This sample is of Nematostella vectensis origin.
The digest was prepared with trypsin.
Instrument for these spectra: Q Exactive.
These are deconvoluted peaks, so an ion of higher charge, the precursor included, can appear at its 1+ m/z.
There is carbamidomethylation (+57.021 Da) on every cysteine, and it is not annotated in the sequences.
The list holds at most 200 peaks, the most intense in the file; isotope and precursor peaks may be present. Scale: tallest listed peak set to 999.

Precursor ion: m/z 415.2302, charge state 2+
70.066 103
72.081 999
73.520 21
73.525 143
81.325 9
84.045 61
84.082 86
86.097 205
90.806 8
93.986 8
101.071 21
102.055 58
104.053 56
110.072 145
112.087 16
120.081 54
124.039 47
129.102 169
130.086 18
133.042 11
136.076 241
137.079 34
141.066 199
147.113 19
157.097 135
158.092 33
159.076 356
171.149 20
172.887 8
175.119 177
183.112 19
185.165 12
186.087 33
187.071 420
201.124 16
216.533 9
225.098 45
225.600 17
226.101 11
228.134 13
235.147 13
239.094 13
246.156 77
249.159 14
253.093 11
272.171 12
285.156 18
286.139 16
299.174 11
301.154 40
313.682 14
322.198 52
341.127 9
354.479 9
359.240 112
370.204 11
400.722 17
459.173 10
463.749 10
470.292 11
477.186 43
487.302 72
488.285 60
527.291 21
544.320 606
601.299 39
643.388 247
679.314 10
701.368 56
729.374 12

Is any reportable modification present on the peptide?
Nope.

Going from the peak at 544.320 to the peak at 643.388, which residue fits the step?
They sit 99.068 apart, and that matches valine (V) (residue mass 99.068).

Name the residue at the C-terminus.
Arginine, written R.

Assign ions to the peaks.
72.081 immonium V; 84.045 immonium E-H2O; 86.097 immonium L/I; 101.071 immonium Q; 102.055 immonium E; 112.087 immonium R-NH3; 129.102 internal VG-CO; 157.097 internal VG; 158.092 y1-NH3; 159.076 a2; 175.119 y1; 186.087 internal GQ; 187.071 b2; 246.156 y2; 285.156 internal VGQ; 286.139 b3; 313.682 y6-NH3++; 322.198 y6++; 359.240 y3; 487.302 y4; 527.291 y5-NH3; 544.320 y5; 643.388 y6

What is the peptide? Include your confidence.
GEVGQLAR (almost certain, 98%)